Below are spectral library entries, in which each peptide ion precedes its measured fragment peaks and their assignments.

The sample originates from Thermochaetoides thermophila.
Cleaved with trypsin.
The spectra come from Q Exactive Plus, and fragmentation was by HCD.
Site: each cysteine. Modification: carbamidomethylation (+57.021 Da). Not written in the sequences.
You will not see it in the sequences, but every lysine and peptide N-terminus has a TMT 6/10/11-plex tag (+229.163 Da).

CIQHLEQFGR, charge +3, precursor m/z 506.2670
-----
101.071 / 2 <imm(Q)>
102.055 / 1 <imm(E)>
110.071 / 68 <imm(H)>
112.087 / 3 <imm(R-NH3)>
120.080 / 4 <imm(F)>
136.075 / 3
158.092 / 5 <y1-NH3+>
173.469 / 3
175.119 / 10 <y1+>
178.053 / 11
200.139 / 5
215.113 / 3 <y2-NH3+>
215.138 / 2 <int. LE-CO>
221.103 / 4
223.155 / 3 <int. HL-CO>
228.134 / 2
230.170 / 9 <whole tag>
232.140 / 4 <y2+>
234.123 / 6
238.148 / 12
240.097 / 2 <int. EQ-H2O>
243.134 / 2 <int. LE>
248.180 / 7
249.098 / 2
249.170 / 4
251.150 / 3 <int. HL>
258.108 / 2 <int. EQ>
277.165 / 3
290.145 / 2
290.185 / 2
291.189 / 2
316.175 / 2
362.194 / 6
362.710 / 2
370.706 / 19
376.191 / 5 <b4-NH3++>
376.275 / 6
379.208 / 7 <y3+>
384.704 / 28 <b4++>
385.231 / 2
390.200 / 23 <b1+>
412.275 / 2
427.248 / 4
433.296 / 3
441.246 / 5 <b5++>
443.281 / 1
443.729 / 8 <y7++>
472.229 / 1
474.283 / 2
475.288 / 8 <a2+>
480.312 / 2
488.293 / 2
489.255 / 3 <y4-H2O+>
489.359 / 2
490.238 / 6 <y4-NH3+>
490.318 / 2
498.752 / 2 <y8-H2O++>
500.263 / 2 <parent-H2O+++>
500.592 / 8 <parent-NH3+++>
503.284 / 34 <b2+>
513.802 / 4
520.310 / 15
520.783 / 1
521.284 / 2
547.339 / 1
556.366 / 3
569.796 / 3 <b7++>
570.344 / 8
601.271 / 2
603.348 / 11 <a3+>
605.345 / 2
613.332 / 3 <b3-H2O+>
615.349 / 2
618.298 / 10 <y5-H2O+>
619.291 / 4
619.878 / 8
627.394 / 2
630.340 / 5
631.342 / 100 <b3+>
634.336 / 2
636.309 / 73 <y5+>
646.294 / 2
653.427 / 3
679.355 / 2
679.855 / 2
680.352 / 4
681.340 / 2
713.373 / 2
732.368 / 2 <y6-NH3+>
740.407 / 4 <a4+>
749.393 / 58 <y6+>
751.388 / 5
756.444 / 2
759.378 / 3
768.401 / 12 <b4+>
782.471 / 3
783.474 / 5
886.452 / 16 <y7+>
997.485 / 2 <y8-NH3+>
1014.510 / 2 <y8+>
-----
Estimated probability: 99%

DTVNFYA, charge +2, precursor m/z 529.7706
-----
119.049 / 2
120.080 / 36 <imm(F)>
136.075 / 68 <imm(Y)>
136.081 / 1
173.467 / 2
223.133 / 1
230.169 / 4 <whole tag>
234.123 / 2
236.091 / 2
245.127 / 2
248.180 / 1
253.117 / 10 <y2+>
259.162 / 3
267.097 / 1
273.160 / 1
283.143 / 4 <int. FY-CO>
311.138 / 1 <int. FY>
345.196 / 3 <b1+>
365.237 / 1
376.274 / 6
383.227 / 1
403.715 / 2
418.249 / 2 <a2+>
446.243 / 15 <b2+>
454.228 / 2
458.280 / 1
489.359 / 2
501.284 / 1
517.317 / 3 <a3+>
545.312 / 19 <b3+>
562.340 / 2
614.332 / 1
631.360 / 8 <a4+>
658.352 / 4
659.354 / 100 <b4+>
676.397 / 2
699.413 / 1
761.402 / 1
762.436 / 2
775.366 / 3
778.428 / 25 <a5+>
788.409 / 1 <b5-H2O+>
789.402 / 1 <b5-NH3+>
805.419 / 2
806.423 / 40 <b5+>
903.562 / 1
905.571 / 1
-----
Estimated probability: 95%

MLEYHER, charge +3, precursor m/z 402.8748
-----
102.055 / 12 <imm(E)>
110.071 / 81 <imm(H)>
112.087 / 4 <imm(R-NH3)>
116.070 / 4
119.049 / 3
120.080 / 3
133.076 / 4
136.075 / 95 <imm(Y)>
141.102 / 2
143.117 / 3
150.102 / 14
156.076 / 3
158.092 / 4 <y1-NH3+>
161.071 / 3
166.061 / 4
167.111 / 3
170.120 / 5
173.149 / 3
173.465 / 4
175.118 / 54 <y1+>
181.109 / 4
207.124 / 6
219.157 / 3
219.655 / 4
221.113 / 50 <y3++>
225.043 / 2
226.118 / 2
227.102 / 2
230.170 / 51 <whole tag>
233.154 / 16
235.118 / 3
239.113 / 4 <int. HE-CO>
247.107 / 3
248.180 / 9
249.098 / 4 <int. HE-H2O>
252.097 / 2
253.129 / 3
267.108 / 12 <int. HE>
269.124 / 5
272.495 / 3
273.134 / 5 <int. YH-CO>
273.211 / 36
284.102 / 4
284.134 / 2
285.121 / 2
286.150 / 5 <y2-H2O+>
287.134 / 6 <y2-NH3+>
294.131 / 5 <y4-NH3++>
297.171 / 2
301.129 / 15 <int. YH>
302.645 / 10 <y4++>
304.160 / 58 <y2+>
305.186 / 9
333.215 / 26 <a1+>
340.220 / 2
343.253 / 2
354.217 / 4
358.161 / 4 <y5-H2O++>
359.213 / 2
360.204 / 4
360.231 / 2
361.209 / 100 <b1+>
365.237 / 46
367.226 / 6
376.275 / 15
381.185 / 2
389.153 / 3
396.870 / 2 <parent-H2O+++>
406.181 / 7
412.161 / 4 <int. EYH-H2O>
424.192 / 14 <y3-NH3+>
430.170 / 7 <int. EYH>
441.219 / 84 <y3+>
442.267 / 6
446.298 / 22 <a2+>
455.275 / 4
473.292 / 3
474.293 / 92 <b2+>
476.292 / 3
496.270 / 4
505.317 / 5
515.801 / 19
575.341 / 29 <a3+>
587.256 / 5 <y4-NH3+>
602.331 / 4
603.336 / 97 <b3+>
604.283 / 46 <y4+>
609.355 / 5
614.267 / 3
655.332 / 4
673.408 / 6
707.430 / 3
715.314 / 10 <y5-H2O+>
720.394 / 6
733.325 / 16 <y5+>
738.404 / 9 <a4+>
766.399 / 12 <b4+>
846.408 / 10 <y6+>
875.475 / 3
876.478 / 4
-----
Estimated probability: 99%

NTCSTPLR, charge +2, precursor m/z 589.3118
-----
110.071 / 12
112.086 / 8 <imm(R-NH3)>
133.060 / 8
158.092 / 7 <y1-NH3+>
173.464 / 25
173.473 / 10
175.118 / 67 <y1+>
183.149 / 7
211.143 / 6
227.065 / 9
230.169 / 54 <whole tag>
240.097 / 6
243.108 / 8
248.180 / 21
261.118 / 6
269.170 / 8
271.176 / 5 <y2-NH3+>
284.158 / 5
301.160 / 4
344.211 / 18 <b1+>
355.123 / 5
358.227 / 5
360.198 / 4
368.228 / 34 <y3-NH3+>
371.165 / 4
376.275 / 5
379.178 / 5
382.733 / 7
385.253 / 11 <y3+>
388.183 / 9
397.150 / 4
400.274 / 6
416.804 / 5
429.262 / 4
445.259 / 11 <b2+>
471.195 / 4
486.306 / 5 <y4+>
509.340 / 8
532.261 / 8
532.599 / 9
532.935 / 4
537.332 / 27
543.809 / 9
557.881 / 4
566.803 / 6
567.298 / 58
577.296 / 5 <a3+>
578.843 / 5
579.095 / 9
580.307 / 19 <parent-H2O++>
580.802 / 35 <parent-NH3++>
584.011 / 5
585.348 / 5
585.588 / 5
605.289 / 12 <b3+>
615.346 / 6
621.373 / 5
648.336 / 5
656.392 / 6
658.317 / 11
664.329 / 7 <a4+>
674.313 / 4 <b4-H2O+>
675.318 / 4
676.328 / 36
684.976 / 4
692.323 / 18 <b4+>
700.734 / 4
728.417 / 5
733.366 / 9 <y6+>
734.091 / 5
746.344 / 5
749.344 / 17
761.415 / 12
765.376 / 14 <a5+>
771.400 / 5
775.356 / 20 <b5-H2O+>
789.412 / 27
793.370 / 67 <b5+>
804.965 / 6
806.463 / 11
834.415 / 16 <y7+>
874.400 / 7
917.465 / 14
932.427 / 4
948.454 / 18
975.508 / 14 <a7+>
976.477 / 9
978.474 / 9
1002.470 / 8
1003.507 / 29 <b7+>
1005.474 / 7
1019.489 / 33
1019.661 / 6
1020.490 / 100
1020.666 / 6
1021.680 / 9
1022.672 / 13
1023.689 / 4
1024.609 / 5
1116.492 / 5
-----
Estimated probability: 99%

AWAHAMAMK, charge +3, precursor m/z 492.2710
-----
102.055 / 1
104.052 / 2 <imm(M)>
110.071 / 81 <imm(H)>
110.078 / 1
111.068 / 1
120.080 / 4
136.075 / 2
156.076 / 1
159.091 / 1 <imm(W)>
166.060 / 1
173.149 / 2
173.465 / 6
175.090 / 5 <int. AM-CO>
175.118 / 3
181.108 / 3 <int. AH-CO>
203.085 / 3 <int. AM>
209.103 / 5 <int. AH>
230.170 / 24 <whole tag>
248.180 / 8
257.170 / 11
273.211 / 1 <a1+>
275.170 / 2
292.688 / 3
301.206 / 8 <b1+>
322.133 / 1
326.201 / 3
330.270 / 1
333.695 / 2
334.197 / 49
347.692 / 3
348.194 / 69 <b4++>
365.238 / 2
369.715 / 5
375.272 / 2
376.275 / 47 <y1+>
377.237 / 3
383.712 / 31 <b5++>
428.306 / 1
429.265 / 2
447.313 / 1
448.311 / 1
449.233 / 7 <b6++>
459.247 / 2 <y6++>
459.290 / 3 <a2+>
476.306 / 5
478.749 / 1
480.757 / 2
484.751 / 5 <b7++>
484.790 / 1
487.285 / 21 <b2+>
497.328 / 1
500.619 / 1
504.311 / 1
506.313 / 1
507.315 / 32 <y2+>
509.312 / 2
513.333 / 7
515.339 / 3
516.273 / 3
530.328 / 10 <a3+>
541.331 / 1
542.776 / 3
557.313 / 3
558.322 / 100 <b3+>
564.298 / 8
570.998 / 1
577.350 / 2
578.297 / 8
578.351 / 53 <y3+>
580.797 / 3
584.370 / 3
589.391 / 3
595.328 / 1
626.824 / 1
644.377 / 2
658.411 / 2
660.846 / 4
667.389 / 4 <a4+>
676.424 / 2
677.348 / 12
688.835 / 2
689.336 / 2
691.342 / 17
695.383 / 8 <b4+>
703.860 / 2
708.392 / 2
709.393 / 46 <y4+>
712.864 / 4
713.362 / 5
726.859 / 3
727.362 / 3
766.416 / 3 <b5+>
779.429 / 1
780.430 / 30 <y5+>
805.463 / 2
917.490 / 2 <y6+>
934.508 / 2
1198.563 / 1
1199.569 / 2
1227.562 / 1
-----
Estimated probability: 99%

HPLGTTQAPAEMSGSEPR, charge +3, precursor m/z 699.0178
-----
101.071 / 4 <imm(Q)>
117.829 / 3
141.102 / 8 <int. AP-CO>
155.081 / 1
169.097 / 12 <int. AP>
173.149 / 1
173.467 / 8
175.118 / 3 <y1+>
200.102 / 1 <int. QA>
224.102 / 2
230.113 / 4 <int. TQ>
230.170 / 7 <whole tag>
248.180 / 3
255.144 / 4 <y2-NH3+>
270.144 / 1
272.171 / 28 <y2+>
275.188 / 13
289.186 / 2 <b3++>
298.139 / 11 <int. PAE>
313.149 / 1
317.696 / 7 <b4++>
339.233 / 4 <a1+>
345.217 / 2
346.207 / 2
354.222 / 2
359.214 / 11 <b5-H2O++>
366.225 / 1
367.228 / 36 <b1+>
368.222 / 7 <b5++>
369.176 / 1 <int. APAE>
387.724 / 4
395.740 / 2
400.733 / 14
404.746 / 2
405.245 / 2
409.246 / 2
409.738 / 16 <b6-H2O++>
418.252 / 8
418.747 / 6 <b6++>
427.257 / 15
429.179 / 2 <int. PAEM>
446.764 / 2
451.755 / 1
459.770 / 2
460.758 / 5
464.279 / 2 <b2+>
464.763 / 2
468.775 / 5
473.767 / 16 <b7-H2O++>
482.772 / 18 <b7++>
487.283 / 1
488.245 / 2 <y4+>
500.778 / 2
509.287 / 3 <b8-H2O++>
509.783 / 3 <b8-NH3++>
514.271 / 1
516.211 / 1 <int. PAEMS>
518.291 / 10 <b8++>
521.733 / 2 <y10-H2O++>
530.738 / 11 <y10++>
545.267 / 10 <y5+>
549.370 / 3 <a3+>
577.364 / 14 <b3+>
580.309 / 1
598.318 / 2 <int. PLGTTQ>
602.335 / 1 <b10++>
632.298 / 23 <y6+>
634.385 / 8 <b4+>
666.856 / 2 <b11++>
669.359 / 2
691.407 / 1
707.438 / 2 <a5+>
717.424 / 4 <b5-H2O+>
735.434 / 9 <b5+>
763.338 / 21 <y7+>
771.299 / 1
789.305 / 3
792.454 / 2
800.461 / 2
818.469 / 12 <b6-H2O+>
834.473 / 2
836.481 / 11 <b6+>
853.507 / 1
874.367 / 2 <y8-H2O+>
892.381 / 23 <y8+>
936.543 / 3 <a7+>
945.411 / 2 <y9-H2O+>
946.527 / 3 <b7-H2O+>
963.418 / 24 <y9+>
964.539 / 17 <b7+>
1007.581 / 4 <a8+>
1018.552 / 1 <b8-NH3+>
1035.576 / 21 <b8+>
1042.458 / 4 <y10-H2O+>
1060.470 / 100 <y10+>
1131.507 / 18 <y11+>
1240.604 / 2
1242.545 / 3 <y12-NH3+>
1259.563 / 3 <y12+>
1931.400 / 2
-----
Estimated probability: 99%